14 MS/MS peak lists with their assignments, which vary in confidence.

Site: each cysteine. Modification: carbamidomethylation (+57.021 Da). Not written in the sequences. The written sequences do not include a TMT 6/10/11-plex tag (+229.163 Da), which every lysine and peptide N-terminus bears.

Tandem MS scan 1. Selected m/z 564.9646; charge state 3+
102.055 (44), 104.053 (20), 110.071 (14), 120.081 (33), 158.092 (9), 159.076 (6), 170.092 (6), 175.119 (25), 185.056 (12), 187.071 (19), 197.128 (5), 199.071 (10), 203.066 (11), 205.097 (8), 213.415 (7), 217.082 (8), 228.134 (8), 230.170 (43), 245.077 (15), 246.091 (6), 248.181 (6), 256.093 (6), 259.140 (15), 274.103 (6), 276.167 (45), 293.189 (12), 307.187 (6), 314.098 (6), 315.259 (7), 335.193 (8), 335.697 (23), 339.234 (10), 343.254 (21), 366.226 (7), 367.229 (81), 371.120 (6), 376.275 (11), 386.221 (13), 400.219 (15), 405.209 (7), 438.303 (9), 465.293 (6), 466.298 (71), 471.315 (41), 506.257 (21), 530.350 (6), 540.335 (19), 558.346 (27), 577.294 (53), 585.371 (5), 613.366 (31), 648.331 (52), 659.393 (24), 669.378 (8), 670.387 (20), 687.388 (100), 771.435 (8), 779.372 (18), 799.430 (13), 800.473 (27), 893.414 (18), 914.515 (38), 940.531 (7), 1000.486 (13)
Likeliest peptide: LQSEINMAATETR [0.99]
Bond coverage: 12 of 12; Source protein: Periplakin (PPL, O60437); Location: 1582-1594
Peak identities:
102.055,imm E
104.053,imm M
158.092,y1-NH3
175.119,y1
199.071,SE-H2O internal
217.082,SE internal
228.134,IN internal
230.170,cleaved tag
246.091,NM internal
259.140,y2-NH3
276.167,y2
315.259,a1
343.254,b1
405.209,y3
471.315,b2
506.257,y4
530.350,a3
540.335,b3-H2O
558.346,b3
577.294,y5
648.331,y6
659.393,a4
669.378,b4-H2O
687.388,b4
779.372,y7
800.473,b5
893.414,y8
914.515,b6

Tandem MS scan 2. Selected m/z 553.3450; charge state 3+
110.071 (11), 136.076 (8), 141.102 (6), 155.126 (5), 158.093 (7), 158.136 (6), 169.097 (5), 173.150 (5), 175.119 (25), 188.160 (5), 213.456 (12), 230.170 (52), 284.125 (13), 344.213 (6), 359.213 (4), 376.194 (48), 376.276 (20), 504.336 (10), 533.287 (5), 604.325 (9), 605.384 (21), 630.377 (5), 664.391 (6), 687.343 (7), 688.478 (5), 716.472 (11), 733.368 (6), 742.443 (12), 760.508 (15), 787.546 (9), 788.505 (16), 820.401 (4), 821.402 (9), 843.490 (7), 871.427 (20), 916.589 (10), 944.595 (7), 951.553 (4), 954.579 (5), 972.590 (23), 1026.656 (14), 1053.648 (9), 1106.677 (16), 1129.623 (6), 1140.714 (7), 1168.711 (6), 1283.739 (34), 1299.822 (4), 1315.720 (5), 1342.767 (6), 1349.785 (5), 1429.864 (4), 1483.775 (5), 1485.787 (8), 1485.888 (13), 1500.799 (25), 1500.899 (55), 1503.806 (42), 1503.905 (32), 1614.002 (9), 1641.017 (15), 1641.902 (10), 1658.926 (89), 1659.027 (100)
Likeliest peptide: EKVTHTQK [0.90]
Bond coverage: 7 of 7; Source protein: Periplakin (PPL, O60437); Location: 1439-1446
Peak identities:
110.071,imm H
230.170,cleaved tag
359.213,b1
376.276,y1
504.336,y2
605.384,y3
688.478,a2
716.472,b2
742.443,y4
787.546,a3
843.490,y5
916.589,b4
1053.648,b5
1299.822,y7

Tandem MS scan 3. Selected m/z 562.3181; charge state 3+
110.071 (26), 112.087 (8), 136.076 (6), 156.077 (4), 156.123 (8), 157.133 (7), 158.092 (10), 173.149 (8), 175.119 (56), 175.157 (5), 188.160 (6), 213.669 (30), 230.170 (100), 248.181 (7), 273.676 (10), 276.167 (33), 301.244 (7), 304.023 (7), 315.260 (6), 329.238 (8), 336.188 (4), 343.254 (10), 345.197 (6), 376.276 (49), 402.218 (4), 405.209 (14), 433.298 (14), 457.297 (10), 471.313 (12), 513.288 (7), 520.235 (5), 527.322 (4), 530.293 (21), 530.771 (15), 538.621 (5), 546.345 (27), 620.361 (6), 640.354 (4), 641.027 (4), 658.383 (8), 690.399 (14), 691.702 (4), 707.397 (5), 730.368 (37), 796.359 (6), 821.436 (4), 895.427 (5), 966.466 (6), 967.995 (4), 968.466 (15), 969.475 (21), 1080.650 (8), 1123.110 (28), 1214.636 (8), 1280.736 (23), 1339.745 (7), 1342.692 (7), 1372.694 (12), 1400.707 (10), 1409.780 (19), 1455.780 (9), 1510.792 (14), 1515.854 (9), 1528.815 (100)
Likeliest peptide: LQQRRGSQPETR [0.90]
Bond coverage: 5 of 11; Source protein: Proto-oncogene FRAT1 (FRAT1, Q92837); Location: 182-193
Peak identities:
112.087,imm R-NH3
158.092,y1-NH3
175.119,y1
230.170,cleaved tag
276.167,y2
315.260,a1
343.254,b1
405.209,y3
471.313,b2
1214.636,y10
1280.736,b9
1342.692,y11
1409.780,b10

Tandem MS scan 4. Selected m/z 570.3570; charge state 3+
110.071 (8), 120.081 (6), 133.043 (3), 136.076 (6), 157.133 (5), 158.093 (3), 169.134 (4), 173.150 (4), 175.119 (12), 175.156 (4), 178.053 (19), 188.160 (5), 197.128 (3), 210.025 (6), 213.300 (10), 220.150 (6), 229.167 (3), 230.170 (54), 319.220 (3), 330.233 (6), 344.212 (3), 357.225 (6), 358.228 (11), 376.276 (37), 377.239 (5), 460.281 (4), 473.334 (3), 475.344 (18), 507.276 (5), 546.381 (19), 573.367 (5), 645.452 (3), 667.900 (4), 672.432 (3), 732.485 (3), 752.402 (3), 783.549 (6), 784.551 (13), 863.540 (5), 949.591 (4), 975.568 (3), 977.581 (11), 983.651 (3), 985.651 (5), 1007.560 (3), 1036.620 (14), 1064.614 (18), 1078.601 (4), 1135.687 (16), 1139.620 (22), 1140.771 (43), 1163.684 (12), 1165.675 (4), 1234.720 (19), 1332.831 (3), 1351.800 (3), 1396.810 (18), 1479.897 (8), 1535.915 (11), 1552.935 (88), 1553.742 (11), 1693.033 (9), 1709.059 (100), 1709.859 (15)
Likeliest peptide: FKENSVAVK [0.99]
Bond coverage: 8 of 8; Source protein: Unconventional myosin-Ia (MYO1A, Q9UBC5); Location: 1007-1015
Peak identities:
120.081,imm F
230.170,cleaved tag
358.228,y5-NH3(2+)
376.276,y1
377.239,b1
475.344,y2
546.381,y3
645.452,y4
732.485,y5
863.540,b3
949.591,a4
975.568,y7
977.581,b4
1036.620,a5
1064.614,b5
1135.687,a6
1163.684,b6
1234.720,b7
1332.831,y8
1709.059,p

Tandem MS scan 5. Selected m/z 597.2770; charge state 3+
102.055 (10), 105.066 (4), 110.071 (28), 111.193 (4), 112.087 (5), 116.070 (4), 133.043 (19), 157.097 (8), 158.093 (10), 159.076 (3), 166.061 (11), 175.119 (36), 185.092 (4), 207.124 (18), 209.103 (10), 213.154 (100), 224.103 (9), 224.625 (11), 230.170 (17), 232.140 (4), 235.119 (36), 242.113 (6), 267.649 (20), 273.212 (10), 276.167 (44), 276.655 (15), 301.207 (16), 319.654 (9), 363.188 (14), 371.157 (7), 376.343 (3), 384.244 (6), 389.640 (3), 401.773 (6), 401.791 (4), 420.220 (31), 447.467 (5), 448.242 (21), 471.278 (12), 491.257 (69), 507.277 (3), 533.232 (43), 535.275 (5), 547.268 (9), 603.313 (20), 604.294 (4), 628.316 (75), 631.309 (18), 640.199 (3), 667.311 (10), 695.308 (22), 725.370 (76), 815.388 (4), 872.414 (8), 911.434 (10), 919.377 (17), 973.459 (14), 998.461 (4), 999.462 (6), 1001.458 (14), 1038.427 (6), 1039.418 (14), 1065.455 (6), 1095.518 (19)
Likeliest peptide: AM(+15.99)SCPSGEPHASTGR [0.99]
Bond coverage: 12 of 14; Source protein: Exophilin-5 (EXPH5, Q8NEV8); Location: 1122-1136
Peak identities:
102.055,imm E
110.071,imm H
112.087,imm R-NH3
133.043,imm C(cam)
157.097,PS-CO internal
158.093,y1-NH3
159.076,AS internal
175.119,y1
185.092,PS internal
207.124,PH-CO internal
209.103,HA internal
224.103,PSG-H2O internal
230.170,cleaved tag
232.140,y2
235.119,PH internal
242.113,PSG internal
273.212,a1
301.207,b1
363.188,y7(2+)
371.157,PSGE internal
384.244,b2-CH4SO
420.220,y4
448.242,b2
471.278,b3-CH4SO
491.257,y5
507.277,a3
535.275,b3
628.316,y6
631.309,b4-CH4SO
667.311,a4
695.308,b4
725.370,y7
815.388,b6-CH4SO
872.414,b7-CH4SO
911.434,y9
998.461,y10
1001.458,b8-CH4SO
1065.455,b8
1095.518,y11

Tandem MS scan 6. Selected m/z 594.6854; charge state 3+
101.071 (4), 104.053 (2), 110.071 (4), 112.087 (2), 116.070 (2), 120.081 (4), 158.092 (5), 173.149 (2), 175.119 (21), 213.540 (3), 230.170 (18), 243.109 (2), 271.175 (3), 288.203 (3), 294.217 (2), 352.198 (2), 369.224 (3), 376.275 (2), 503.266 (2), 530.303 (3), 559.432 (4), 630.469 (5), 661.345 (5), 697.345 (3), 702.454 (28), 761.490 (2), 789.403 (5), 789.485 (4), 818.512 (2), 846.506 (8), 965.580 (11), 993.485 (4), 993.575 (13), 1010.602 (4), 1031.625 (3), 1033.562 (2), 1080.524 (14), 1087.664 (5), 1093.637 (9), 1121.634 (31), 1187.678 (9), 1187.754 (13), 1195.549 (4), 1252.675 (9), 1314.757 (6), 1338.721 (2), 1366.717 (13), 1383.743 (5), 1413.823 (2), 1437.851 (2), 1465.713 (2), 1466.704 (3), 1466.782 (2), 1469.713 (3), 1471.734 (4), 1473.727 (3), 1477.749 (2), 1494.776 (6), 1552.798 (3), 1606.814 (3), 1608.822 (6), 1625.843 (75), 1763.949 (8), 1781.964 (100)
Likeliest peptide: DSAHGFLKVPPR [0.90]
Bond coverage: 6 of 11; Source protein: Serotransferrin (TF, P02787); Location: 316-327
Peak identities:
110.071,imm H
112.087,imm R-NH3
120.081,imm F
158.092,y1-NH3
175.119,y1
230.170,cleaved tag
352.198,y3-NH3
369.224,y3
503.266,b3
697.345,b5
1314.757,b8
1413.823,b9
1437.851,y11

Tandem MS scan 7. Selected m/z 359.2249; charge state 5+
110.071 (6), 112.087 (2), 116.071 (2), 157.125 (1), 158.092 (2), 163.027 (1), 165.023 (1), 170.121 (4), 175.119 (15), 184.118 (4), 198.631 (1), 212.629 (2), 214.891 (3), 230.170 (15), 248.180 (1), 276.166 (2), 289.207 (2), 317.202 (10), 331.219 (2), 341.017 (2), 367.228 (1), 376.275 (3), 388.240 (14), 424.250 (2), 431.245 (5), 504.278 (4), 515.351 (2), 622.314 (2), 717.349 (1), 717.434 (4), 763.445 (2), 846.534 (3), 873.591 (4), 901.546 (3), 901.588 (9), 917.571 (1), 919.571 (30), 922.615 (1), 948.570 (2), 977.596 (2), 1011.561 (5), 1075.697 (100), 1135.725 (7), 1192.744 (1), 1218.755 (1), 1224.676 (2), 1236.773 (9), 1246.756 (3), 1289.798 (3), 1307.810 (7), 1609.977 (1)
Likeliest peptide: KRFANHGFK [0.30]; or TGKSVKDVDR [0.05]
The fragments do not clearly separate these candidates.
Peak identities (top candidate):
110.071,imm H
112.087,imm R-NH3
230.170,cleaved tag
376.275,y1
717.434,y4
1075.697,b5

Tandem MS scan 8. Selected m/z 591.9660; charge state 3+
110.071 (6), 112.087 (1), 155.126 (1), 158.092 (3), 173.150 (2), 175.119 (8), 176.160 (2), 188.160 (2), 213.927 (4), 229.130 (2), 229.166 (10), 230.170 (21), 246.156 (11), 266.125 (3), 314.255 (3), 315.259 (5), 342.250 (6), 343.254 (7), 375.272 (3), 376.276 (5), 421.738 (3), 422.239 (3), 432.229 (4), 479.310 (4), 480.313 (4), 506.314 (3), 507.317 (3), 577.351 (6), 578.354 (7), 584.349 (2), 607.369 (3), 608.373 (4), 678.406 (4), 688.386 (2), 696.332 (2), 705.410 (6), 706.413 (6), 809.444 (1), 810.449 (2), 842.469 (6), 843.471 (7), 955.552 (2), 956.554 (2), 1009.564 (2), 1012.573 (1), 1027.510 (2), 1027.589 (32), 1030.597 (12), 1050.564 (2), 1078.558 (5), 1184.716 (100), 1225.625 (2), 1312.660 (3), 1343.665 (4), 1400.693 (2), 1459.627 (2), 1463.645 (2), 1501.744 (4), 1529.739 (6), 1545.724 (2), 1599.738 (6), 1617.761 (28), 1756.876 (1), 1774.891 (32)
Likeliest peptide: SDCKEFSSEAR [0.90]
Bond coverage: 6 of 10; Source protein: Heat shock protein 75 kDa, mitochondrial (TRAP1, Q12931); Location: 259-269
Peak identities:
112.087,imm R-NH3
158.092,y1-NH3
175.119,y1
229.130,y2-NH3
230.170,cleaved tag
246.156,y2
432.229,b2
696.332,y6
1050.564,a5
1078.558,b5
1225.625,b6
1312.660,b7

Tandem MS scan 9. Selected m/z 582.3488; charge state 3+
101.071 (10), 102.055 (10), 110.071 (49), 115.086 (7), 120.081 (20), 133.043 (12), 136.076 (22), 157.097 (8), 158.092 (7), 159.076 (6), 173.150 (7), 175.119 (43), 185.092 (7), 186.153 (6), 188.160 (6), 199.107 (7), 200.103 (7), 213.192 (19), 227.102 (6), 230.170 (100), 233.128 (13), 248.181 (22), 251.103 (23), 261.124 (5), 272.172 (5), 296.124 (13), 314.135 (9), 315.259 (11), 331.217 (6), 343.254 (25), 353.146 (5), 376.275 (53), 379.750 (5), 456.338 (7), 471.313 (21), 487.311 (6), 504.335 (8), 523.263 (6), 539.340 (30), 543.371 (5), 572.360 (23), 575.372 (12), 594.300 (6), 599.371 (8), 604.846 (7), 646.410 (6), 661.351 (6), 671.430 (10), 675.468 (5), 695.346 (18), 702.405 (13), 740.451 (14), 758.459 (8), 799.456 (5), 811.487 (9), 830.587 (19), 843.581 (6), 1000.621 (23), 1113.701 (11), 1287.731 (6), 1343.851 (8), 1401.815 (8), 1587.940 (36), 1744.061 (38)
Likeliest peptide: ALSAVSAQAAAAQK [0.98]
Bond coverage: 7 of 13; Source protein: Transcription initiation factor TFIID subunit 4 (TAF4, O00268); Location: 804-817
Peak identities:
101.071,imm Q
230.170,cleaved tag
376.275,y1
487.311,y2-NH3
504.335,y2
572.360,b4
575.372,y3
646.410,y4
671.430,b5
740.451,b6-H2O
758.459,b6
811.487,b7-H2O

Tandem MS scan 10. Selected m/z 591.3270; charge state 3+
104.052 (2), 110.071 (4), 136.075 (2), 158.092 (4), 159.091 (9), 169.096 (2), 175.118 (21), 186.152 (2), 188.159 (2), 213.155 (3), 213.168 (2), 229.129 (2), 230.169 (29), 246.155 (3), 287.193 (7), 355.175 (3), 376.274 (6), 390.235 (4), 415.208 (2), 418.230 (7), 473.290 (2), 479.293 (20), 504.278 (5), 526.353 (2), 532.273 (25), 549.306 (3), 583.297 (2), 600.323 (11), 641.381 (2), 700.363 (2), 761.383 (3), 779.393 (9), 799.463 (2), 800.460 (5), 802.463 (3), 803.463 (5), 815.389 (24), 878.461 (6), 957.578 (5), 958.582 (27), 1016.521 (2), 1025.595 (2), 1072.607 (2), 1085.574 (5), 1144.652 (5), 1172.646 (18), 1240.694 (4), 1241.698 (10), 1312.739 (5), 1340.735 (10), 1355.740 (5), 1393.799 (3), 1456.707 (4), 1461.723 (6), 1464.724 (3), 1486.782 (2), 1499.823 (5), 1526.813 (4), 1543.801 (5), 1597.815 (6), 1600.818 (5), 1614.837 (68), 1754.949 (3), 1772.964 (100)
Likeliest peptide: GMNPADKPAWAR [0.99]
Bond coverage: 9 of 11; Source protein: Misshapen-like kinase 1 (MINK1, Q8N4C8); Location: 510-521
Peak identities:
104.052,imm M
158.092,y1-NH3
159.091,imm W
175.118,y1
229.129,y2-NH3
230.169,cleaved tag
246.155,y2
287.193,b1
355.175,PAW internal
390.235,a2
415.208,y3-NH3
418.230,b2
479.293,y6(2+)
504.278,a3
526.353,KPA internal
532.273,b3
583.297,y5-NH3
600.323,y5
641.381,PADK internal
700.363,b5
815.389,b6
957.578,y6
1072.607,y7
1144.652,a7
1172.646,b7
1240.694,y9
1312.739,a9
1340.735,b9
1526.813,b10

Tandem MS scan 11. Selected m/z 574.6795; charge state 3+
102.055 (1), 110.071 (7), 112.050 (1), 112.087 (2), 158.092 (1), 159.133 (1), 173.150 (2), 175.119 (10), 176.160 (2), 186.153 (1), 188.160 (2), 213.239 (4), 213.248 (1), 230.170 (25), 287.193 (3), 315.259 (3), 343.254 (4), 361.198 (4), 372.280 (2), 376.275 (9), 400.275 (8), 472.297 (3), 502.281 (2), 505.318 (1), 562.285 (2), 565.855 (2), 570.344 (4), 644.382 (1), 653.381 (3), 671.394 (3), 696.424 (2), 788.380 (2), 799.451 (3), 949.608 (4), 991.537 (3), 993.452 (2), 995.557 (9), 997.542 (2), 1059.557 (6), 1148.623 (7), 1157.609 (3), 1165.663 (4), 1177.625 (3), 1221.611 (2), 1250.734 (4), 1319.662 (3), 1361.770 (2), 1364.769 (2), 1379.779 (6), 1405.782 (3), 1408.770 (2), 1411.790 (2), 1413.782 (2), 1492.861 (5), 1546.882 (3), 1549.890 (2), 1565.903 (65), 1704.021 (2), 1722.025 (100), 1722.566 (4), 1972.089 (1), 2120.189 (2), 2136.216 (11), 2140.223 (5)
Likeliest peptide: LETAESKEK [0.90]
Bond coverage: 6 of 8; Source protein: Serine/arginine repetitive matrix protein 2 (SRRM2, Q9UQ35); Location: 1159-1167
Peak identities:
102.055,imm E
230.170,cleaved tag
315.259,a1
343.254,b1
376.275,y1
472.297,b2
505.318,y2
644.382,b4
949.608,y4
1250.734,y7
1361.770,y8-H2O
1379.779,y8
1722.025,p

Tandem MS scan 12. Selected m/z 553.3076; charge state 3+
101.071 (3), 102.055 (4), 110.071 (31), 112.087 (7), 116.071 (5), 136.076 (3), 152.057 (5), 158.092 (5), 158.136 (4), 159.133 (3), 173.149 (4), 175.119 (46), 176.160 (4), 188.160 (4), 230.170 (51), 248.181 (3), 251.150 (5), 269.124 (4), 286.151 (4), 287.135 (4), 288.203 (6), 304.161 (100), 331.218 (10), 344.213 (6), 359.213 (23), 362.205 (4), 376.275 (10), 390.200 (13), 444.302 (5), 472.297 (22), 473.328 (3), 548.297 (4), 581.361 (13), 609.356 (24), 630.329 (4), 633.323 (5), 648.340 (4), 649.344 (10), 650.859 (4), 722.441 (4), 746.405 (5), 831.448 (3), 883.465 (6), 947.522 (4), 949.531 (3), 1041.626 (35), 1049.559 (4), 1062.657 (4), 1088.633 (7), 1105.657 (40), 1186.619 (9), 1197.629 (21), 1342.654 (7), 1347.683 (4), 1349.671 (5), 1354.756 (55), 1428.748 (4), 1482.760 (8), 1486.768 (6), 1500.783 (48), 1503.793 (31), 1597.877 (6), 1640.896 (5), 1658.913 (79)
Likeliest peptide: EIHLCKDER [0.98]
Bond coverage: 6 of 8; Source protein: Syntenin-2 (SDCBP2, Q9H190); Location: 108-116
Peak identities:
102.055,imm E
110.071,imm H
112.087,imm R-NH3
158.092,y1-NH3
175.119,y1
230.170,cleaved tag
251.150,IH internal
286.151,y2-H2O
287.135,y2-NH3
304.161,y2
331.218,a1
359.213,b1
444.302,a2
472.297,b2
581.361,a3
609.356,b3
633.323,CKD internal
722.441,b4
746.405,LCKD internal
1049.559,y6
1186.619,y7
1354.756,b7

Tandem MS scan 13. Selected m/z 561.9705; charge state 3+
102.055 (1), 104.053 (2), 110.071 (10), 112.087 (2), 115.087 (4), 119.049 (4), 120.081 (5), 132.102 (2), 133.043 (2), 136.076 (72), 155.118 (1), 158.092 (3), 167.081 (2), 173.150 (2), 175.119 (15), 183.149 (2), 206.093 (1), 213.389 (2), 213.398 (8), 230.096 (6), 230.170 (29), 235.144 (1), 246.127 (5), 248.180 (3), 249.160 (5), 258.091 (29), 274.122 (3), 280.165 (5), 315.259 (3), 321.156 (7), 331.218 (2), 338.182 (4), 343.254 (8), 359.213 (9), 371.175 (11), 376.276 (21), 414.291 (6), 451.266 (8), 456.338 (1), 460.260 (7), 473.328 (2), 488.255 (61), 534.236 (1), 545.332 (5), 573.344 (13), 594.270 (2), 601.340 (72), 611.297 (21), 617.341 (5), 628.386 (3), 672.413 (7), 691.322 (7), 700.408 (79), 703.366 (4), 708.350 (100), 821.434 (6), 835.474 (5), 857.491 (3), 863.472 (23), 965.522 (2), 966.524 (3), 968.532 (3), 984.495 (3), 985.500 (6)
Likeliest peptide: EEIVYLPCIYR [0.99]
Bond coverage: 10 of 10; Source protein: Methanethiol oxidase (SELENBP1, Q13228); Location: 24-34
Peak identities:
102.055,imm E
112.087,imm R-NH3
133.043,imm C(cam)
136.076,imm Y
158.092,y1-NH3
175.119,y1
230.096,PC-CO internal
230.170,cleaved tag
246.127,CI-CO internal
258.091,PC internal
274.122,CI internal
321.156,y2-NH3
331.218,a1
338.182,y2
359.213,b1
371.175,LPC internal
451.266,y3
460.260,a2
488.255,b2
534.236,YLPC internal
573.344,a3
594.270,y4-NH3
601.340,b3
611.297,y4
672.413,a4
691.322,y5-NH3
700.408,b4
708.350,y5
821.434,y6
835.474,a5
863.472,b5
984.495,y7

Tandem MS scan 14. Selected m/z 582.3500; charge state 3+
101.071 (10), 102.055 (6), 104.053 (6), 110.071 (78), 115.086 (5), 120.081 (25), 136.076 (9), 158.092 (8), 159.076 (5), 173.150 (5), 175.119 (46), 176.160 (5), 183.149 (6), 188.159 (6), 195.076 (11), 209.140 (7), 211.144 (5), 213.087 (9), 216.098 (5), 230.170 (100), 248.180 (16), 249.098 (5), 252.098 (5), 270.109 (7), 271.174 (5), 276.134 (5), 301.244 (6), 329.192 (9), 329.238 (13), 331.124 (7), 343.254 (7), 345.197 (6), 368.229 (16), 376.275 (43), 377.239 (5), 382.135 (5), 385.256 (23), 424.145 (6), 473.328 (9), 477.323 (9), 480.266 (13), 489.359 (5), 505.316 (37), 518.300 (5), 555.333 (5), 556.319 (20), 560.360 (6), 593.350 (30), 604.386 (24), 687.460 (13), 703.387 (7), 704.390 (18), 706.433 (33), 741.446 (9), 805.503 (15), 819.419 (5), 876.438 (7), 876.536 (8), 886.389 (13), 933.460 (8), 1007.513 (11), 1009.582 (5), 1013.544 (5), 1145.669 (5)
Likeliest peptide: YSLIVAQHVEK [0.99]
Bond coverage: 9 of 10; Source protein: Golgin subfamily A member 4 (GOLGA4, Q13439); Location: 1808-1818
Peak identities:
101.071,imm Q
102.055,imm E
110.071,imm H
136.076,imm Y
230.170,cleaved tag
376.275,y1
480.266,b2
505.316,y2
593.350,b3
604.386,y3
706.433,b4
741.446,y4
805.503,b5
876.536,b6

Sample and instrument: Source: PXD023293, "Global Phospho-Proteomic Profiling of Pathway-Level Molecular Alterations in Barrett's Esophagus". Organism of origin: Homo sapiens. enzyme=trypsin. Spectra were acquired on Q Exactive HF-X. Peaks come from MaxQuant's processed lists, in which most multiply charged fragments are given as 1+.